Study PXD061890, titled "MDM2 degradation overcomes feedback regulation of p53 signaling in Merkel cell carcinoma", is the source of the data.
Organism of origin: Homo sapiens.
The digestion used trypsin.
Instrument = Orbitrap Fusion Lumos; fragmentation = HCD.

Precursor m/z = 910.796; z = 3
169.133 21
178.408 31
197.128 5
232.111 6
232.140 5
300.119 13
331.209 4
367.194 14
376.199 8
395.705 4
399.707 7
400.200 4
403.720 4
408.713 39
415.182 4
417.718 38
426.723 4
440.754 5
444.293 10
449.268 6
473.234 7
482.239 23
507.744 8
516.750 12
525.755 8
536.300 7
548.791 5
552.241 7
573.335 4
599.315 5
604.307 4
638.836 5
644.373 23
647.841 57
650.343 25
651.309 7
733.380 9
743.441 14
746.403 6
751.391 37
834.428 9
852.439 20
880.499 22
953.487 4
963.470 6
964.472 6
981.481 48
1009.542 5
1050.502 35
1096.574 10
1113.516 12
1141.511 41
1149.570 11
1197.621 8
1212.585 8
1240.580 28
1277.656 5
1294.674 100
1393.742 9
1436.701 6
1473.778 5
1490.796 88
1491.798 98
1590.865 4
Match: (tmtpro)-GSSNTTEC(cam)VPVPTSEHVAEIVGR
Confidence: 99%
Theoretical neutral mass: 2729.3615 Da | Matched intensity: 73% | Protein match: RNA-binding protein MEX3A (MEX3A, A1L020) | Species: Homo sapiens | Neutral mass: 2729.366 Da | Residues whose order the peaks leave open: G1-S2, G22-R23
Fragment ions: [(169.133, "internal VP-CO"), (197.128, "internal VP"), (232.140, "y2"), (331.209, "y3"), (415.182, "internal PTSE"), (440.754, "y8(2+)"), (444.293, "y4"), (449.268, "b2"), (536.300, "b3"), (548.791, "y10(2+)"), (552.241, "internal PTSEH"), (573.335, "y5"), (599.315, "y11(2+)"), (638.836, "y12-H2O(2+)"), (644.373, "y6"), (647.841, "y12(2+)"), (650.343, "b4"), (651.309, "internal PTSEHV"), (733.380, "b5-H2O"), (743.441, "y7"), (751.391, "b5"), (834.428, "b6-H2O"), (852.439, "b6"), (880.499, "y8"), (953.487, "a7"), (963.470, "b7-H2O"), (964.472, "b7-H2O+i"), (981.481, "b7"), (1009.542, "y9"), (1096.574, "y10"), (1113.516, "a8"), (1141.511, "b8"), (1197.621, "y11"), (1212.585, "a9"), (1240.580, "b9"), (1277.656, "y12-NH3"), (1294.674, "y12"), (1393.742, "y13"), (1436.701, "b11"), (1473.778, "y14-NH3"), (1490.796, "y14"), (1491.798, "y14+i")]